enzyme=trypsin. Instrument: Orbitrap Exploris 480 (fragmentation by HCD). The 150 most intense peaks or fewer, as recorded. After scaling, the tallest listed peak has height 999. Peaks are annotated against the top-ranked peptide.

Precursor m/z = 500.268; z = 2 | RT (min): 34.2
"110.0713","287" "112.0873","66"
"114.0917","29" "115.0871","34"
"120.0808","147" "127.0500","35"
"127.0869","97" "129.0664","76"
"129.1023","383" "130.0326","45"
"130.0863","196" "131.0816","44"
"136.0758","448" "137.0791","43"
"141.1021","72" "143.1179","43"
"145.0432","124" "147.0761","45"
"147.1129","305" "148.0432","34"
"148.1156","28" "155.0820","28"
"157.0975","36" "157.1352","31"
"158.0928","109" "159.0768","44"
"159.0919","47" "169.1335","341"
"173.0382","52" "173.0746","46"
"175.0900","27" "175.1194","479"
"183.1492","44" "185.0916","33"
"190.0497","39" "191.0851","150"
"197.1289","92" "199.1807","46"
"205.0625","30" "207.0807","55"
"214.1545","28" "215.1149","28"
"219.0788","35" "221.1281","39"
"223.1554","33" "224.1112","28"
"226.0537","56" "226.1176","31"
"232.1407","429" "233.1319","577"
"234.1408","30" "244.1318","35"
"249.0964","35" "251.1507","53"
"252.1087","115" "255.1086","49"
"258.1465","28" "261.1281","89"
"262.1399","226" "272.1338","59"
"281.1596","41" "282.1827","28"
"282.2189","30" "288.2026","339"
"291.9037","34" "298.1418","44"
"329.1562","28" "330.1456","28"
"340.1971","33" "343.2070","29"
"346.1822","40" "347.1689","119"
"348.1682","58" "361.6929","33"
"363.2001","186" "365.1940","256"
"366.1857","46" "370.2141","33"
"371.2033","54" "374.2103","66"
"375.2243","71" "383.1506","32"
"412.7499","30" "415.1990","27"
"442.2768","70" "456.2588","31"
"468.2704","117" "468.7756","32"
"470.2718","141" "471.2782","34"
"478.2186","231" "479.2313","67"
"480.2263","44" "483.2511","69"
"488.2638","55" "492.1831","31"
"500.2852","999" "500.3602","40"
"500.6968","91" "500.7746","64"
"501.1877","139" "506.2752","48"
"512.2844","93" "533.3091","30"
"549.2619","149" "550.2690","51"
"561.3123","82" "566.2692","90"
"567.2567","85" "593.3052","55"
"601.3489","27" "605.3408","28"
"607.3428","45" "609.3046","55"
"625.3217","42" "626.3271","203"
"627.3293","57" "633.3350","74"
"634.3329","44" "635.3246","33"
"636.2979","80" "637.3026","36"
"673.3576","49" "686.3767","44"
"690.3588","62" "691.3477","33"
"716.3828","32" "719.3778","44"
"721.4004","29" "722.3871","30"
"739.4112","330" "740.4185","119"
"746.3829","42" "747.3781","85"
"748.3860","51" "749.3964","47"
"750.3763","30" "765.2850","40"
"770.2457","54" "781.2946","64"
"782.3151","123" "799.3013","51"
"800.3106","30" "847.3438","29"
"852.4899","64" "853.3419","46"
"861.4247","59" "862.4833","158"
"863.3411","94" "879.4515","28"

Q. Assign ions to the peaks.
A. y1 147.1129 | y2 262.1399 | y3 375.2243 | y4 512.2844 | y5 626.3271 | y6 739.4112 | y6++ 370.2141 | y7 852.4899 | b2 261.1281 | b3 374.2103 | y1-H2O 129.1023 | y1-NH3 130.0863 | y2-H2O 244.1318 | y5-NH3 609.3046 | y6-H2O 721.4004 | y6-NH3 722.3871 | y6-NH3++ 361.6929 | b2-CH4SO 197.1289 | b5-CH4SO 561.3123 | a2 233.1319 | precursor-CH4SO++ 468.2704 | internal-INH 365.1940 | H immonium 110.0713 | y1 iso1 148.1156 | precursor-CH4SO++ iso1 468.7756 | y5 iso1 627.3293 | y6 iso1 740.4185

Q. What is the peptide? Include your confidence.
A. M(+15.99)IINHIDK
Confidence: very high

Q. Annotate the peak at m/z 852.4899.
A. At m/z 852.4899: y7, corresponding to the last 7 residues (IINHIDK), charge 1+.